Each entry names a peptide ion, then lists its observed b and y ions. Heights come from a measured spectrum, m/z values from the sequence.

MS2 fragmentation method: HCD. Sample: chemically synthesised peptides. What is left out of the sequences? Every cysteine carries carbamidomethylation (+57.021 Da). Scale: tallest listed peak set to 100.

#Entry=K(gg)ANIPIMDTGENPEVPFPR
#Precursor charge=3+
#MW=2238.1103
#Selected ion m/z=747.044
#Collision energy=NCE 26
|mz|abundance [%]|ion|
|-----|-----|-----|
|175.119|2|y1|
|258.650|7|y4 2+|
|272.172|9|y2|
|314.182|4|b2|
|319.685|4|b5 2+|
|376.227|1|b6 2+|
|419.240|3|y3|
|421.232|48|y7 2+|
|428.225|6|b3|
|478.253|11|y8 2+|
|499.260|3|b8 2+|
|516.293|100|y4|
|541.309|64|b4|
|549.784|6|b9 2+|
|578.295|5|b10 2+|
|615.361|24|y5|
|621.809|2|y11 2+|
|638.362|6|b5|
|642.816|6|b11 2+|
|699.838|8|b12 2+|
|744.404|9|y6|
|744.843|2|y13 2+|
|748.364|2|b13 2+|
|751.446|26|b6|
|812.885|6|b14 2+|
|841.457|98|y7|
|849.911|21|y15 2+|
|862.420|5|b15 2+|
|882.487|12|b7|
|955.500|25|y8|
|997.514|10|b8|
|1084.542|7|y9|
|1098.561|6|b9|
|1141.564|12|y10|
|1155.583|5|b10|
|1242.611|3|y11|
|1284.625|12|b11|
|1357.638|5|y12|
|1398.668|13|b12|
|1488.679|3|y13|
|1723.832|1|b15|

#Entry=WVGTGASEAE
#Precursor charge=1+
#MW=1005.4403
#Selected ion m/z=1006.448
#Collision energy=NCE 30
|mz|abundance [%]|ion|
|-----|-----|-----|
|148.060|18|y1|
|219.098|69|y2|
|286.155|83|b2|
|343.176|31|b3|
|348.140|28|y3|
|435.172|60|y4|
|444.224|32|b4|
|501.246|32|b5|
|563.231|34|y6|
|572.283|71|b6|
|664.278|32|y7|
|721.300|100|y8|
|788.357|38|b8|
|820.368|28|y9|
|859.394|28|b9|

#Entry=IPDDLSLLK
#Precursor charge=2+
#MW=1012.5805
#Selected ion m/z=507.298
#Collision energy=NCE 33
|mz|abundance [%]|ion|
|-----|-----|-----|
|147.113|13|y1|
|211.144|4|b2|
|260.197|7|y2|
|373.281|3|y3|
|441.198|6|b4|
|450.755|100|y8 2+|
|460.313|5|y4|
|573.397|6|y5|
|641.314|6|b6|
|688.424|14|y6|
|754.398|4|b7|
|803.451|42|y7|
|900.504|37|y8|

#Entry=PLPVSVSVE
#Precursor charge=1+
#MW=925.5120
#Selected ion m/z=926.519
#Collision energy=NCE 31
|mz|abundance [%]|ion|
|-----|-----|-----|
|148.060|14|y1|
|211.144|97|b2|
|308.197|52|b3|
|334.161|16|y3|
|407.265|89|b4|
|494.297|44|b5|
|593.366|19|b6|
|680.398|32|b7|
|716.383|100|y7|

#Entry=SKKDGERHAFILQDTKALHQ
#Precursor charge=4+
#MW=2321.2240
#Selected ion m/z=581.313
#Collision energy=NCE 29
|mz|abundance [%]|ion|
|-----|-----|-----|
|147.076|88|y1|
|216.134|40|b2|
|284.135|32|y2|
|298.679|12|y5 2+|
|344.229|4|b3|
|349.203|76|y6 2+|
|397.219|8|y3|
|401.214|8|b7 2+|
|406.717|8|y7 2+|
|423.895|4|b11 3+|
|459.256|12|b4|
|461.589|4|b12 3+|
|468.257|44|y4|
|469.744|4|b8 2+|
|470.746|8|y8 2+|
|504.276|4|b13 3+|
|505.262|20|b9 2+|
|527.288|12|y9 2+|
|542.618|8|b14 3+|
|576.301|4|b15 3+|
|578.797|64|b10 2+|
|596.352|20|y5|
|621.999|16|y16 3+|
|635.339|88|b11 2+|
|657.364|8|y11 2+|
|660.341|36|y17 3+|
|680.373|8|b18 3+|
|691.881|56|b12 2+|
|692.883|12|y12 2+|
|703.040|100|y18 3+|
|726.059|56|b19 3+|
|755.910|12|b13 2+|
|812.426|32|y7|
|813.423|72|b14 2+|
|863.947|8|b15 2+|
|940.485|16|y8|
|1053.569|8|y9|